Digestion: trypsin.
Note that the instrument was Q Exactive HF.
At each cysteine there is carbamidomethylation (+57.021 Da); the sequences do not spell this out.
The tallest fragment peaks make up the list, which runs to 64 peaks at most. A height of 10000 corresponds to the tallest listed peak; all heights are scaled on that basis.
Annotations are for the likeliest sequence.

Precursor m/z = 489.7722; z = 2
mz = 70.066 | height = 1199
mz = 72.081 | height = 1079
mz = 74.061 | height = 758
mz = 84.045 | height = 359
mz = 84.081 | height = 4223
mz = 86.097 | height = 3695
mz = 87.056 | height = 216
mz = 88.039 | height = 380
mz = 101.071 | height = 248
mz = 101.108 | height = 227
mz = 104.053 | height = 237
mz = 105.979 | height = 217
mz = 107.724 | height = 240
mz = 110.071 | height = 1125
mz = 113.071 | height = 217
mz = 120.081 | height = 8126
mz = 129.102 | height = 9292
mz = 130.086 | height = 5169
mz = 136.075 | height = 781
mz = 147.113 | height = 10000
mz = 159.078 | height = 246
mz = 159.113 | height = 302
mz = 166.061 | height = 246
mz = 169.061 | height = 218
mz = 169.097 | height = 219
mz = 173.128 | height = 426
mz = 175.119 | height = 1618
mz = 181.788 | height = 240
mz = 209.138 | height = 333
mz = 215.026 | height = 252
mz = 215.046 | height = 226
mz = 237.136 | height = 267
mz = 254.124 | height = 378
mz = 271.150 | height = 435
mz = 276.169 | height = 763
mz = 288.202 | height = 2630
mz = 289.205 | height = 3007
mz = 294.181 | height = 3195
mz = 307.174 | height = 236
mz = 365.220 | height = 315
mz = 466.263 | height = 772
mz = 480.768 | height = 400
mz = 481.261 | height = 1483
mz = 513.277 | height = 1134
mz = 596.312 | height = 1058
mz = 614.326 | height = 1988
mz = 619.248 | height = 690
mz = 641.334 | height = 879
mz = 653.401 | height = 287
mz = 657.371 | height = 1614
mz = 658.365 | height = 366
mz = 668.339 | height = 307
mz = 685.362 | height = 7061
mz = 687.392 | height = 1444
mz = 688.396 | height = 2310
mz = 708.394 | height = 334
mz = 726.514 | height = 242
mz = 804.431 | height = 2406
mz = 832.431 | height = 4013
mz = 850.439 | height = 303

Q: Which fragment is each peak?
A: Imm-T (74.06); Imm-E-H2O (84.05); Imm-K-NH3 (84.08); Imm-L/I (86.10); a1 (87.06); Imm-K (101.11); Imm-F (120.08); y1-H2O (129.10); y1-NH3 (130.09); y1 (147.11); b2-NH3 (254.12); b2 (271.15); y2-H2O (276.17); y2 (294.18); y3 (365.22); y4 (466.26); precursor-H2O++ (480.77); precursor-NH3++ (481.26); b4 (513.28); b5-H2O (596.31); b5 (614.33); a6 (657.37); b6-NH3 (668.34); b6 (685.36); y6 (708.39); a7 (804.43); b7 (832.43)

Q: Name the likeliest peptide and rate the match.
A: NRIETAFK
Est. probability: 0.99